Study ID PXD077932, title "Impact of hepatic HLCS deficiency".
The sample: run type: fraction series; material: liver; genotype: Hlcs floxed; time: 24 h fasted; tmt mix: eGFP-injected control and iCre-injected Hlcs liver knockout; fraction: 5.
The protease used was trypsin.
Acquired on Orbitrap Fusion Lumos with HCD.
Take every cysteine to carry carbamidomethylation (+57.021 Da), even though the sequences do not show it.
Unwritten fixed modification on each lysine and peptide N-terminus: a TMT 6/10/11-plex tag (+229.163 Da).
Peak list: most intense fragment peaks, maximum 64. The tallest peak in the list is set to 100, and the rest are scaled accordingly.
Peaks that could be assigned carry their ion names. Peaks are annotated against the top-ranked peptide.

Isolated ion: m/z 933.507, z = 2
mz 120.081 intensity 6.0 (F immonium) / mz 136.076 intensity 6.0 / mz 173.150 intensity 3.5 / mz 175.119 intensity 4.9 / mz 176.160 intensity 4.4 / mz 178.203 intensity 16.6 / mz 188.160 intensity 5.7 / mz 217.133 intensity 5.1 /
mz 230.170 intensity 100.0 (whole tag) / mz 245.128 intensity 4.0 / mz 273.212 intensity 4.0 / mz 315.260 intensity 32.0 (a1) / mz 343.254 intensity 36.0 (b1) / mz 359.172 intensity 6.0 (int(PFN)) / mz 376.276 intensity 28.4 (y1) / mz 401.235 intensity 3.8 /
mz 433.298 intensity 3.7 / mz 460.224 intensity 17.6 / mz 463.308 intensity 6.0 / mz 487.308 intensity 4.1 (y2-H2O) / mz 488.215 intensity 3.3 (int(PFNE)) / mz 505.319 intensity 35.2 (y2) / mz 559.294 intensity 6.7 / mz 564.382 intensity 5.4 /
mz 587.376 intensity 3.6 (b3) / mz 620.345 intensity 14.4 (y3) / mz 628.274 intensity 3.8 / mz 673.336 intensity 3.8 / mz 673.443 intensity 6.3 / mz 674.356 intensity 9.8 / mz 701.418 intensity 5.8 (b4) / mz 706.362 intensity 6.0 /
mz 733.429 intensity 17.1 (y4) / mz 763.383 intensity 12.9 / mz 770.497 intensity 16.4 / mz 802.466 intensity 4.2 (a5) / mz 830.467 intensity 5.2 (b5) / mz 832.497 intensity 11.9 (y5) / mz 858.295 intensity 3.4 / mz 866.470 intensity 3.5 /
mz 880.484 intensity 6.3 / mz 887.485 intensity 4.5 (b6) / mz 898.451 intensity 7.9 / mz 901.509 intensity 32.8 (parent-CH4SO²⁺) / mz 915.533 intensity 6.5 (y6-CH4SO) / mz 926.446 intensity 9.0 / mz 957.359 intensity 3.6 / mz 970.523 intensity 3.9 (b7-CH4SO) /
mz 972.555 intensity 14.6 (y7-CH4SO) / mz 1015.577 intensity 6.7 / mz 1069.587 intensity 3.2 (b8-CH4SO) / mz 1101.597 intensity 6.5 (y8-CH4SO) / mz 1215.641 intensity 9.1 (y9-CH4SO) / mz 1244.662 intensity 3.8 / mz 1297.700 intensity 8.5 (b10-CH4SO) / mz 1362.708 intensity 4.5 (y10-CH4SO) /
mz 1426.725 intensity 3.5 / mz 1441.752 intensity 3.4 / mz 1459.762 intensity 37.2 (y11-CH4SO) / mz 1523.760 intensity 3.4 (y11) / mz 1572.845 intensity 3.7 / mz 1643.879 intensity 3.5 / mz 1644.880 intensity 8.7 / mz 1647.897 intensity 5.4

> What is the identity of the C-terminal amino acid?
Lysine, written K.

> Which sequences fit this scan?
  LPFNEGM[Oxidation]VLDEK - 99%

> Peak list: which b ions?
b1, b3, b4, b5 and b6.

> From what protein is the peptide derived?
ATP-binding cassette sub-family B member 10, mitochondrial (Abcb10, Q9JI39), residues 440 to 451.

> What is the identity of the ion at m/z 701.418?
At m/z 701.418: b4, corresponding to the first 4 residues (LPFN), charge 1+.

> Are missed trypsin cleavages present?
Zero.